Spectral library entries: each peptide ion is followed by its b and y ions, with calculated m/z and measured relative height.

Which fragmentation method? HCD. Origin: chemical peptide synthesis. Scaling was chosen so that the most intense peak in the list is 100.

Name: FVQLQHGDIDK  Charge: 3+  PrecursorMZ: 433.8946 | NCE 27
147.113	51	y1
247.144	50	b2
262.140	43	y2
342.669	27	y6²⁺
375.224	39	y3
406.698	9	y7²⁺
463.241	54	y8²⁺
488.287	2	b4
490.251	21	y4
527.270	100	y9²⁺
547.272	72	y5
576.804	100	y10²⁺
684.331	82	y6
812.390	24	y7
925.474	37	y8

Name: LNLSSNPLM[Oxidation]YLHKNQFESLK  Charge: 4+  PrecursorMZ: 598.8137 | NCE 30
147.113	11	y1
228.134	100	b2
260.197	4	y2
341.218	10	b3
347.229	10	y3
428.250	3	b4
476.271	5	y4
497.272	9	y8²⁺
518.598	3	y12³⁺
565.801	15	y9²⁺
588.643	76	y14³⁺
622.343	10	y10²⁺
623.340	10	y5
626.657	14	y15³⁺
629.325	22	b6
655.668	12	y16³⁺
684.679	12	y17³⁺
703.875	22	y11²⁺
722.373	8	y18³⁺
726.378	4	b7
749.381	6	b19³⁺
751.398	3	y6
760.388	3	y19³⁺
777.393	51	y12²⁺
833.935	15	y13²⁺
865.441	9	y7
882.461	90	y14²⁺
939.483	15	y15²⁺
982.999	19	y16²⁺
993.536	6	y8
1026.515	28	y17²⁺
1130.595	6	y9

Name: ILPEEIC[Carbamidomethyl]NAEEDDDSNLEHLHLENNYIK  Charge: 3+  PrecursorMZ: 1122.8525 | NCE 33
147.113	43	y1
227.175	45	b2
260.197	38	y2
423.260	26	y3
537.303	31	y4
582.313	25	b5
640.841	19	y10²⁺
651.346	52	y5
705.362	14	y11²⁺
780.389	53	y6
862.442	31	y14²⁺
893.473	59	y7
919.955	20	y15²⁺
977.469	24	y16²⁺
1030.532	100	y8
1034.982	37	y17²⁺
1099.503	44	y18²⁺
1143.616	59	y9
1164.025	56	y19²⁺
1199.543	41	y20²⁺
1256.565	43	y21²⁺
1280.675	49	y10
1336.580	84	y22²⁺
1409.717	31	y11
1457.643	26	y24²⁺
1522.165	13	y25²⁺
1570.691	23	y26²⁺
1723.876	16	y14

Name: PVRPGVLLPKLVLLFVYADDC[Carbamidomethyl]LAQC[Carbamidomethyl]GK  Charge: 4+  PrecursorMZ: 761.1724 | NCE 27
147.113	7	y1
197.128	4	b2
204.134	17	y2
360.232	3	b7²⁺
364.165	42	y3
416.774	2	b8²⁺
418.691	6	y7²⁺
476.205	8	y8²⁺
492.223	24	y4
533.718	3	y9²⁺
548.364	8	b15³⁺
563.261	57	y5
569.237	8	y10²⁺
581.387	8	b16³⁺
635.741	4	b17³⁺
650.768	12	y11²⁺
659.420	6	b18³⁺
676.345	30	y6
691.966	8	b13²⁺
697.762	2	b19³⁺
748.508	21	b14²⁺
822.042	53	b15²⁺
832.540	6	b8
836.375	14	y7
871.576	100	b16²⁺
951.402	15	y8
953.108	18	b17²⁺
988.627	6	b18²⁺
992.997	3	y17²⁺
1046.140	5	b19²⁺
1066.429	30	y9
1103.654	9	b20²⁺
1137.466	19	y10
1183.669	5	b21²⁺
1300.530	7	y11

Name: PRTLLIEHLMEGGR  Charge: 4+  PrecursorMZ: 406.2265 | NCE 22
175.119	5	y1
178.108	3	b3²⁺
234.650	19	b4²⁺
254.161	6	b2
289.162	16	y3
291.192	12	b5²⁺
347.843	7	y9³⁺
355.209	8	b3
358.554	5	b9³⁺
385.538	6	y10³⁺
400.198	35	y7²⁺
418.204	22	y4
464.719	37	y8²⁺
468.293	69	b4
480.785	33	b8²⁺
483.262	3	b13³⁺
521.261	100	y9²⁺
537.327	21	b9²⁺
549.245	27	y5
577.803	40	y10²⁺
581.377	32	b5
602.847	9	b10²⁺
662.329	15	y6
799.388	6	y7
823.504	7	b7
928.431	3	y8

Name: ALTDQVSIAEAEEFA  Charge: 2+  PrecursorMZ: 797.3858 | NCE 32
185.128	32	b2
237.123	100	y2
286.176	14	b3
366.166	7	y3
401.203	9	b4
529.262	23	b5
628.330	40	b6
715.362	26	b7
828.446	24	b8
899.483	18	b9
1028.526	17	b10
1099.563	12	b11

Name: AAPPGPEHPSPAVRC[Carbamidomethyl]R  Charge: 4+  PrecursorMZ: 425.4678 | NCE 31
143.081	12	b2
175.119	5	y1
240.134	2	b3
314.836	16	y8³⁺
360.522	8	y9³⁺
379.708	21	y6²⁺
423.224	16	y7²⁺
435.888	24	y11³⁺
454.895	32	y12³⁺
471.751	97	y8²⁺
487.246	100	y13³⁺
519.597	38	y14³⁺
540.280	26	y9²⁺
604.801	6	y10²⁺
604.807	6	b13²⁺
653.328	21	y11²⁺
681.838	37	y12²⁺
730.365	19	y13²⁺
758.409	1	y6
942.494	4	y8

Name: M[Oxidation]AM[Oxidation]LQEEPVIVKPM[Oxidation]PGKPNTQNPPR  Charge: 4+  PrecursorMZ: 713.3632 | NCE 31
175.119	5	y1
219.080	57	b2
272.172	4	y2
366.115	80	b3
369.224	18	y3
462.238	37	y8²⁺
479.199	23	b4
483.267	7	y4
483.914	14	y13³⁺
526.286	2	y9²⁺
526.612	16	y14³⁺
559.635	10	y15³⁺
597.330	13	y16³⁺
603.323	34	y11²⁺
607.258	19	b5
611.326	5	y5
662.703	93	y18³⁺
676.841	10	y12²⁺
705.717	15	y19³⁺
712.374	8	y6
725.367	100	y13²⁺
736.300	8	b6
748.732	29	y20³⁺
789.414	29	y14²⁺
791.418	19	y21³⁺
826.417	6	y7
829.113	15	y22³⁺
838.949	28	y15²⁺
865.343	18	b7
878.124	10	y23³⁺
895.491	29	y16²⁺
923.469	52	y8
945.025	4	y17²⁺
993.551	50	y18²⁺
1058.073	11	y19²⁺
1061.464	7	b9
1122.594	16	y20²⁺
1186.623	4	y21²⁺
1205.639	13	y11
1449.727	7	y13